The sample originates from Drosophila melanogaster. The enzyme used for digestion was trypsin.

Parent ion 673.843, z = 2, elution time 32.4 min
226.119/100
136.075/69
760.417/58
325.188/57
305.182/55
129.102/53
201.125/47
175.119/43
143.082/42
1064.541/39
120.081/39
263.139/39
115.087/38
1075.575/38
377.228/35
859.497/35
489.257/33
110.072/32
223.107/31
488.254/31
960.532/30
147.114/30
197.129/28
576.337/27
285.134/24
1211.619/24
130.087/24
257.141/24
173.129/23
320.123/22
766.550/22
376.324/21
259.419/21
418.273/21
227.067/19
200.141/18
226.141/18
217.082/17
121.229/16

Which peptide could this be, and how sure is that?
AAEDTVNDILGTK (confident, 99%)

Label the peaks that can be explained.
y(7) (760.417), y(3) (305.182), y(1)-18 (129.102), b(2) (143.082), a(2) (115.087), y(10) (1075.575), y(8) (859.497), y(9) (960.532), y(1) (147.114), y(1)-17 (130.087), y(4) (418.273)

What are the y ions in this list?
y1, y3, y4, y7, y8, y9 and y10.

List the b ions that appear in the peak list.
b2.

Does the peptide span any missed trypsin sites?
The peptide contains none.